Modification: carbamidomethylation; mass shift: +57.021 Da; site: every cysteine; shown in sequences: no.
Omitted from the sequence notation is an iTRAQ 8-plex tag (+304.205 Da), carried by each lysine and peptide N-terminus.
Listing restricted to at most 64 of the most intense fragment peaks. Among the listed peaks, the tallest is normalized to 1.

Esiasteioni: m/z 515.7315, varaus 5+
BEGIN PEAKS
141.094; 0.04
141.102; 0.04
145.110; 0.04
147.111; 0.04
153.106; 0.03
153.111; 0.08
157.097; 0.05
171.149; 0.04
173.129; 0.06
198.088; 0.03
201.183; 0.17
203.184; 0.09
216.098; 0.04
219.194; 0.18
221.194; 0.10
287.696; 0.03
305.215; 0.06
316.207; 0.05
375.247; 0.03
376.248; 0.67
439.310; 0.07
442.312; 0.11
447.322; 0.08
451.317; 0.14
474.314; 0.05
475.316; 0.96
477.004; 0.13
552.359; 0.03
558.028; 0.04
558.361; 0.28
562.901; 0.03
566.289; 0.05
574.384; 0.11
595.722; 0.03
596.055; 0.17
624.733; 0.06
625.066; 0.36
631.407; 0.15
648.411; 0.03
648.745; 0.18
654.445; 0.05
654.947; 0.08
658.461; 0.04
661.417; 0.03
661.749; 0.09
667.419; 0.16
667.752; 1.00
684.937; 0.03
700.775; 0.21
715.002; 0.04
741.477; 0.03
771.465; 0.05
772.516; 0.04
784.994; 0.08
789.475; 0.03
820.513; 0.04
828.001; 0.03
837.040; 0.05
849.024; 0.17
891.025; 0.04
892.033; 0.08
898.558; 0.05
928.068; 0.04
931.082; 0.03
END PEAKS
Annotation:
ion	m/z
y10+++	667.752
b2+	475.316
b1+	376.248
y8+++	625.066
y6+++	558.361
y11+++	700.775
y9+++	648.745
y7+++	596.055
b4+	631.407
y1+	451.317
y4+++	477.004
b3+	574.384
y2++	442.312
a2+	447.322
y3+++	439.310
cleaved tag	305.215
int. VG	157.097
b6-H2O+	771.465
y6++	837.040
int. GAS	216.098
y4++	715.002
y3++	658.461
y5++	772.516
int. DIK	661.417
b6+	789.475
int. GAS-H2O	198.088
Rank 1: AVVGASLEDIKKK 99%
Modified residues: only the fixed ones
Theoretical neutral mass: 2573.6191 Da
Explained intensity: 68%
Bonds covered: 12 of 12
Observed mass: 2573.621 Da
Order taken from the database: none

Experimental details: This sample is of Phaeodactylum tricornutum origin. Conditions of this sample: material: cells; fraction: fraction 2. These spectra were measured on LTQ Orbitrap Velos.